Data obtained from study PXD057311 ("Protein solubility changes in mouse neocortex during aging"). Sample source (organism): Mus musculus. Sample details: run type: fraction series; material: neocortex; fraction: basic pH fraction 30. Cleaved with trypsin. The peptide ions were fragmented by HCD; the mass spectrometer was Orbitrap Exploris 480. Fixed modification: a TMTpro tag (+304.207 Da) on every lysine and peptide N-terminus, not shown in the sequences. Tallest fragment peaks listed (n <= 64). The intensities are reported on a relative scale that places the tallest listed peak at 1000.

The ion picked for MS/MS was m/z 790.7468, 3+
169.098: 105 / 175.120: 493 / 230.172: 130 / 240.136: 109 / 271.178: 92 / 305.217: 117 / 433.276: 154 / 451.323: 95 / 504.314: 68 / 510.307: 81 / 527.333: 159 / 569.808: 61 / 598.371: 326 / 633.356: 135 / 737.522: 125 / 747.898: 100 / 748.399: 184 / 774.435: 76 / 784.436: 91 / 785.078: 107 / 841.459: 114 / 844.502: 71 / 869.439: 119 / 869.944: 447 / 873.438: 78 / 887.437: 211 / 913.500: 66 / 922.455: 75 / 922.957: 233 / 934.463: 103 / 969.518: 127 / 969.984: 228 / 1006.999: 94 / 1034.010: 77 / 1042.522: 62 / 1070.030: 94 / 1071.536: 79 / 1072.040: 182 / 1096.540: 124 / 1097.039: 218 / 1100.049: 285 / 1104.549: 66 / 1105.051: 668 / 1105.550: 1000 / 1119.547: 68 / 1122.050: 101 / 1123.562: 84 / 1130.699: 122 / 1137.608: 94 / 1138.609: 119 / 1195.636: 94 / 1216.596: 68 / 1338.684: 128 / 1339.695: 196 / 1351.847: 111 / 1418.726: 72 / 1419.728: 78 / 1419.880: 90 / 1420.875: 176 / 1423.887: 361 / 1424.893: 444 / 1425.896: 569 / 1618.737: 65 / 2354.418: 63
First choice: QAEGGERGSGPAGAGGEAPAALR (firm)
PTMs: only the fixed ones
Cleavages seen: 12 of 22
Source protein: Exosome complex component MTR3 (Exosc6, Q8BTW3)
Location: 71-93
Neutral mass: 2369.219 Da
Order not fixed by the main ion series: G4-E6, G8-G10, P11-A12, G13-A14, G16-E17, P19-L22
Ion assignments: y1 = 175.120 | internal APA = 240.136 | y2-NH3 = 271.178 | tag ion = 305.217 | b1 = 433.276 | b2 = 504.314 | y5-NH3 = 510.307 | y5 = 527.333 | y6 = 598.371 | b3 = 633.356 | y17²⁺ = 747.898 | y8 = 784.436 | precursor-NH3³⁺ = 785.078 | y9 = 841.459 | y20²⁺ = 869.439 | b18²⁺ = 922.455 | y11 = 969.518 | y13 = 1137.608 | y13 isotope = 1138.609 | b10-NH3 = 1216.596 | y16 = 1338.684 | y16 isotope = 1339.695